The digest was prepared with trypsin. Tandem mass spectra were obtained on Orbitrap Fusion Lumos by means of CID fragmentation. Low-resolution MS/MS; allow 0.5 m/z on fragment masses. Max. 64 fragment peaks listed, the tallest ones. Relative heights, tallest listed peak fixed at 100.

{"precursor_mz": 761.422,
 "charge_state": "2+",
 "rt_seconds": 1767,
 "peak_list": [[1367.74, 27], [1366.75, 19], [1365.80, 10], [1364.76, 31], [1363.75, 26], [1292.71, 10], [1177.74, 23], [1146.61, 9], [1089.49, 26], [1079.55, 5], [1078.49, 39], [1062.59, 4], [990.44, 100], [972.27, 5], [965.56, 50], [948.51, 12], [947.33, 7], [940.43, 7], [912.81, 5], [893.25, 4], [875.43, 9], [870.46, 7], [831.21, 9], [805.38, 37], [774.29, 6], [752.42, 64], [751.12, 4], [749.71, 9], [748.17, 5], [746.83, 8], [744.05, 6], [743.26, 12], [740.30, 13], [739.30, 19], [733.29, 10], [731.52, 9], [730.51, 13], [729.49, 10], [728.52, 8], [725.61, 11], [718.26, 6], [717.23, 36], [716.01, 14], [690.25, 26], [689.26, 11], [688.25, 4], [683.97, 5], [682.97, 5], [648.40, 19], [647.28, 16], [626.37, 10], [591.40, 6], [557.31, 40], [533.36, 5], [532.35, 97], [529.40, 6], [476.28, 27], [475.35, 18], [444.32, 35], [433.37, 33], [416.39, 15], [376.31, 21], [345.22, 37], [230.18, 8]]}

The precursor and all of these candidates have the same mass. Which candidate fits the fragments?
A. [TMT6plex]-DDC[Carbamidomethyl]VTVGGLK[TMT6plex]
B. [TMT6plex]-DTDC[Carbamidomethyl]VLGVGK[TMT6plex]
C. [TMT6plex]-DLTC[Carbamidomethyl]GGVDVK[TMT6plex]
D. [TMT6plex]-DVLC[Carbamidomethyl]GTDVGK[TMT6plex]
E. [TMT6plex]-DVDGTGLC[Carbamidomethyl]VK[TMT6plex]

Answer: D

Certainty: 99%
Assignments: 990.44: b(7); 532.35: y(3); 752.42: precursor-H2O++; 965.56: y(7); 557.31: b(3); 1078.49: y(8); 805.38: y(6); 345.22: b(1); 717.23: b(4); 444.32: b(2); 433.37: y(2); 1089.49: b(8); 1177.74: y(9); 376.31: y(1); 647.28: y(4); 416.39: a(2) or y(2)-NH3; 948.51: y(7)-NH3; 689.26: a(4); 875.43: b(6); 1146.61: b(9); 947.33: y(7)-H2O; 774.29: b(5); 529.40: a(3); 718.26: b(4) M+1; 533.36: y(3) M+1; 1079.55: y(8) M+1; 972.27: b(7)-H2O